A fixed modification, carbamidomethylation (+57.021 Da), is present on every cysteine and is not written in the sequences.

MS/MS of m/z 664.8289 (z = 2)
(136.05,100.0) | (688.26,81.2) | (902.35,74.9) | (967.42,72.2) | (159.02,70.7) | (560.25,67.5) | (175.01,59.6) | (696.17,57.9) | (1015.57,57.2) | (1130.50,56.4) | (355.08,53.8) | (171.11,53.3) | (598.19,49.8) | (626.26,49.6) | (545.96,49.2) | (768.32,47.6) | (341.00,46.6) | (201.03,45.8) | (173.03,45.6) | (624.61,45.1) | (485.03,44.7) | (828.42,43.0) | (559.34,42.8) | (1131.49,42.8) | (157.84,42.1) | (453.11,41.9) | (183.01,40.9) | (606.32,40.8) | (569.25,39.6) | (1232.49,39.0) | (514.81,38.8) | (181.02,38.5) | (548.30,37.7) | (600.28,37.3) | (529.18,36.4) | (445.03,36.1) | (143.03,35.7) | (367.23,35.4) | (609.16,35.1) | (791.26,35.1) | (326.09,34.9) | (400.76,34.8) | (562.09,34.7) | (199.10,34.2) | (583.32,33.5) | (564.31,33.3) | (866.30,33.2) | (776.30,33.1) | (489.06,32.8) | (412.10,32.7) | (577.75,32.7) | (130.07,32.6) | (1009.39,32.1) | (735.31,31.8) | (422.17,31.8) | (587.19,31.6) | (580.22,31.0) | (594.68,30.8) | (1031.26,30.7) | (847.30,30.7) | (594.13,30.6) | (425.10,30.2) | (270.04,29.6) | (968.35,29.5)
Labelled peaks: y1 (175.01); y5 (609.16); y6 (696.17); y8 (866.30); y9 (967.42); y10 (1130.50); b2 (199.10); b2-H2O (181.02); a2 (171.11); imm. Y (136.05); y9 isotope (968.35); y10 isotope (1131.49)
Candidates, best first:
#1 PTYTGISSEAFR, 99%
Elemental formula: C59H89N15O20
Monoisotopic mass: 1327.6408 Da
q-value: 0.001
Taxon: Trichodesmium erythraeum

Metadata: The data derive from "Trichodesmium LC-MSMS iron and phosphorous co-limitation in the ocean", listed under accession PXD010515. This one is from Trichodesmium erythraeum IMS101. The sample: strain: IMS101. The enzyme used for digestion was trypsin. Analysis was carried out on Orbitrap Fusion. The fragment scans are low resolution (about ±0.5 m/z).